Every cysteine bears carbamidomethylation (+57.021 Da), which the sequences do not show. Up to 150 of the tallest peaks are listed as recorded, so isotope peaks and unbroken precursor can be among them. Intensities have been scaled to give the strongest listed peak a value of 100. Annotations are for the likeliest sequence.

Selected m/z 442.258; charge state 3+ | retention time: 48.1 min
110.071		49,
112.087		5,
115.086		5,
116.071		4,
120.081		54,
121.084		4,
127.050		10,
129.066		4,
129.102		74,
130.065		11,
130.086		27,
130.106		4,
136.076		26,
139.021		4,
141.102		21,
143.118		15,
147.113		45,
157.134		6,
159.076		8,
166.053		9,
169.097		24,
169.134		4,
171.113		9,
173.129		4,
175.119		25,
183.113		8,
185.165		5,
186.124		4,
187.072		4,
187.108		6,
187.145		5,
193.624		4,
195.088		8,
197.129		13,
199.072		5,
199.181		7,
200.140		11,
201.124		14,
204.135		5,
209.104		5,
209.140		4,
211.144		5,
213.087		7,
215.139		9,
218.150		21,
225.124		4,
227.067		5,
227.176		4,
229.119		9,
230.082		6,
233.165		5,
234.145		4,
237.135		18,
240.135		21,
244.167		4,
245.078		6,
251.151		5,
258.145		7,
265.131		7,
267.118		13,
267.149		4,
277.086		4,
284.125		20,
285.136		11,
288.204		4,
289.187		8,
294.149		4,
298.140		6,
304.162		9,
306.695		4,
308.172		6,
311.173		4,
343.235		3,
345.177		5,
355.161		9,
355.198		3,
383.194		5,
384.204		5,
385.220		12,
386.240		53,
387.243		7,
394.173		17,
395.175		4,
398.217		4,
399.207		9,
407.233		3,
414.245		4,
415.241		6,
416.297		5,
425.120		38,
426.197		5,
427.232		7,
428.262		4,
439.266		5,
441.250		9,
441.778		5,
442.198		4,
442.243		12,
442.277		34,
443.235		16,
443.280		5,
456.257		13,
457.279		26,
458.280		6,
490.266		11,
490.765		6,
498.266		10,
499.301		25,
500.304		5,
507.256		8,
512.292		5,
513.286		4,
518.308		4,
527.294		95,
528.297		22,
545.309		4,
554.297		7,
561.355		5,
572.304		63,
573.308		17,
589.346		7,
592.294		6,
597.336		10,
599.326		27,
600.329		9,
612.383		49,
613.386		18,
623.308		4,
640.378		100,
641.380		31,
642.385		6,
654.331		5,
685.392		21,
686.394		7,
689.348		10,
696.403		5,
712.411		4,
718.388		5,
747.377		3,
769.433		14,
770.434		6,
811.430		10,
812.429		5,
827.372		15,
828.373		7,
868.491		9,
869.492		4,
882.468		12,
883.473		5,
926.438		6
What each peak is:
ion	m/z
imm R-NH3	112.09
b2-NH3++	120.08
y1-H2O	129.10
y1-NH3	130.09
y1-H2O iso1	130.11
y1	147.11
y4++	193.62
y2-H2O	200.14
y2-NH3	201.12
y2	218.15
internal APA	240.14
internal DAP	284.13
y3	289.19
internal APAA	311.17
internal DAPA	355.16
b3	385.22
y4	386.24
y4 iso1	387.24
a4	428.26
b4	456.26
y5	457.28
y5 iso1	458.28
a5	499.30
a5 iso1	500.30
b5	527.29
b5 iso1	528.30
b11-H2O++	545.31
y6-H2O	554.30
y6	572.30
y6 iso1	573.31
a6	612.38
a6 iso1	613.39
b6	640.38
b6 iso1	641.38
b6 iso2	642.39
y7	685.39
y7 iso1	686.39
b8	868.49
b8 iso1	869.49
Proposed sequence: VREAALLDAPAAK [confident, 99%]
Modifications: none; Elemental formula: C58H101N17O18; Calculated monoisotopic mass: 1323.7510 Da; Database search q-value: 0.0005; Protein: Glutamate--tRNA ligase (gltX, A0A857DG48); Protein's organism: Dehalobacter restrictus; Neutral mass: 1323.752 Da; Residues the ladder does not order: V1-E3

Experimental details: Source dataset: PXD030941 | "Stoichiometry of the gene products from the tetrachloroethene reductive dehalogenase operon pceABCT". Material from Dehalobacter restrictus was analysed. Digestion protease: trypsin. The instrument was Orbitrap Exploris 480, and the fragmentation method was HCD.